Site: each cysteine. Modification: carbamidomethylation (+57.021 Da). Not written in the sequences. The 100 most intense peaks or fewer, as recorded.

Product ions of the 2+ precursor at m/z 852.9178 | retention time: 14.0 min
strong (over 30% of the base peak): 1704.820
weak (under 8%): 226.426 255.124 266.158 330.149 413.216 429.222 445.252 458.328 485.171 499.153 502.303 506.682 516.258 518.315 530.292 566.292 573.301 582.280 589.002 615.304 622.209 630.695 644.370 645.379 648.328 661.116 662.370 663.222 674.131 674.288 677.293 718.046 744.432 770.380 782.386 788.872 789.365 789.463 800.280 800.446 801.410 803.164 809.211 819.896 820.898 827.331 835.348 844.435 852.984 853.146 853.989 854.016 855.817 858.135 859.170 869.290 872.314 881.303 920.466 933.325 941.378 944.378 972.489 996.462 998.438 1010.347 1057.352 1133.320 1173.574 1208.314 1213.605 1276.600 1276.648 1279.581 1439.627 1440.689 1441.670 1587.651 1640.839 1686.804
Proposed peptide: KHYSGNM(ox)QGLQQAAR
Match probability: 90%
Modifications: oxidation on M7
Chemical formula: C70H113N25O23S
Calculated mass: 1703.8162 Da
Bonds covered: 6 of 14
From protein: Thiol-disulfide isomerase and thioredoxin (CCNA_00220, A0A0H3C425)
Position in protein: 64-78
Residues the ladder does not order: G5-L10, Q12-R15
What each peak is:
266.158,b2
429.222,b3
445.252,y4
516.258,b4
573.301,y5
788.872,y14++
1276.600,y12
1441.670,b13-H2O
1704.820,p

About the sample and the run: The sample is from Caulobacter vibrioides NA1000. The sample: strain: NA1000; material: whole cells. Digestion was done with trypsin. Spectra were acquired on timsTOF Pro.